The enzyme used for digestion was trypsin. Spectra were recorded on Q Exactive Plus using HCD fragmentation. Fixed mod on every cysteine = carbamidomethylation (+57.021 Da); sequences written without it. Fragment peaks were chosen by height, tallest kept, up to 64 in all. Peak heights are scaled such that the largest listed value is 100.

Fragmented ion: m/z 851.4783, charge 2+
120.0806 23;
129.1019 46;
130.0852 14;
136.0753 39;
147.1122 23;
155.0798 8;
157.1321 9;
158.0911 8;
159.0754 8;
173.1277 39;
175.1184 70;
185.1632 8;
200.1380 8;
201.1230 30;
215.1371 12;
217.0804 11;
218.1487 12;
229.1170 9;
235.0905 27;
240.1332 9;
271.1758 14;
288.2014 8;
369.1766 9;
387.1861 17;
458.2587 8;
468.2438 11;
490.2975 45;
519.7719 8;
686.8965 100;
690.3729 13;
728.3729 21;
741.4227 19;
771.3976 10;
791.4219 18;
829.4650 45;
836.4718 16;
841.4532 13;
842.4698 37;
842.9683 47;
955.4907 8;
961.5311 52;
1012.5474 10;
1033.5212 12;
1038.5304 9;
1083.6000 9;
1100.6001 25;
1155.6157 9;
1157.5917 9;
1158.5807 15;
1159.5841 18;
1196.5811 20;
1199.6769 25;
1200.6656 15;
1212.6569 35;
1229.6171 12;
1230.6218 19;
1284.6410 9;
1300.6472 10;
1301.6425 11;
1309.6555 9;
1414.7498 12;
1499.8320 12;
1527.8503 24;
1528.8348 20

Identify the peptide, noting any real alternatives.
SIEGVVRGITAETTLR
Posterior probability: 0.99

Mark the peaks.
[(158.09, "y1-NH3"), (173.13, "a2"), (175.12, "y1"), (201.12, "b2"), (215.14, "internal IT"), (271.18, "y2-NH3"), (288.20, "y2"), (369.18, "b4-H2O"), (387.19, "b4"), (468.24, "b5-H2O"), (490.30, "y4"), (686.90, "y13 2+"), (690.37, "y6"), (741.42, "b7"), (791.42, "y7"), (842.47, "precursor-H2O 2+"), (842.97, "precursor-NH3 2+"), (961.53, "y9"), (1100.60, "y10-NH3"), (1199.68, "y11-NH3"), (1212.66, "b12"), (1414.75, "b14")]